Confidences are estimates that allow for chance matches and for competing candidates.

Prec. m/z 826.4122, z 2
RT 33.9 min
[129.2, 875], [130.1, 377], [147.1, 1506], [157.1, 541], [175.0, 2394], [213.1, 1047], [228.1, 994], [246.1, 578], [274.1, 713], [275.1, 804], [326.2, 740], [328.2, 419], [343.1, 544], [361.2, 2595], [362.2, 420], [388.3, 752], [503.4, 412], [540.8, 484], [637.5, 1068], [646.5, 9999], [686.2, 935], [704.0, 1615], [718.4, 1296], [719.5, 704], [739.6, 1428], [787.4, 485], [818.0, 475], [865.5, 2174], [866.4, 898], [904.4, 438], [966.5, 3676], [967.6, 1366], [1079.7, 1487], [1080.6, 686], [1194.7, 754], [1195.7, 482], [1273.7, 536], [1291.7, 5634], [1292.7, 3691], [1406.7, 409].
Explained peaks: y1-18 129.2, y1 or a2 147.1, b2-18 157.1, b2 175.0, b3-18 228.1, b3 246.1, y2 275.1, b4-18 343.1, b4 361.2, b4 13C 362.2, y3 388.3, y4 503.4, y11-18^2+ 637.5, y11^2+ 646.5, b7 686.2, y12^2+ 704.0, y6 718.4, y6 13C 719.5, y13^2+ 739.6, b8 787.4, y7 865.5, y7 13C 866.4, y8 966.5, y8 13C 967.6, y9 1079.7, y9 13C 1080.6, y10 1194.7, y10 13C 1195.7, y11-18 1273.7, y11 1291.7, y11 13C 1292.7, y12 1406.7
Top candidate: SSADPDLTFSQDLKK
Estimated confidence: 99%
Runners-up: nothing close
Molecular formula: C71H114N18O27
Precursor mass error: -0.1 ppm
Intensity explained: 92%
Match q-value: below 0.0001
Residues whose order the peaks leave open: S10-Q11

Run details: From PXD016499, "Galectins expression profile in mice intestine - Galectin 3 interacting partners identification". Taxon: Mus musculus. Recorded for this sample: strain: C57BL/6; material: jejunum enterocytes. Digest: trypsin. The technique used to fragment the peptides was HCD. Fragments were measured at unit resolution, so match them within 0.5 m/z.